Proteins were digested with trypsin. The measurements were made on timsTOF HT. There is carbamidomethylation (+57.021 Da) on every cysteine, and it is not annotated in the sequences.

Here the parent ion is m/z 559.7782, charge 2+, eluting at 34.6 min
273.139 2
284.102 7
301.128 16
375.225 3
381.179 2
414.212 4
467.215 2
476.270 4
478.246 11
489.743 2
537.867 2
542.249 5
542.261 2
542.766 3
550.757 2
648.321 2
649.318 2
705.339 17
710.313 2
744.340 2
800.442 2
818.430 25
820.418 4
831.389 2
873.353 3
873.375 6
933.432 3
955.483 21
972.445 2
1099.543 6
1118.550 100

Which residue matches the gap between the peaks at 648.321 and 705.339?
The spacing comes out at 57.018. That corresponds to glycine (G), residue mass 57.021.

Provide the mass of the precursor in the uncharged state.
The calculation (m/z − 1.00728) × 2 returns 1117.542 Da.

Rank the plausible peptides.
YHLGGN[+0.9840]TEVK
Estimated confidence: 0.95
Next best: none close

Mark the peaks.
375.225 (y3), 476.270 (y4), 648.321 (y6), 705.339 (y7), 818.430 (y8), 955.483 (y9), 478.246 (y9(2+)), 301.128 (b2), 414.212 (b3), 744.340 (b7), 873.375 (b8), 972.445 (b9), 273.139 (a2), 1118.550 (parent)

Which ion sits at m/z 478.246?
Ion: y9(2+). m/z: 478.246. Corresponds to the last 9 residues (HLGGNTEVK), charge 2+.

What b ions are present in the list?
b2, b3, b7, b8 and b9.

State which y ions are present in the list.
y3, y4, y6, y7, y8 and y9.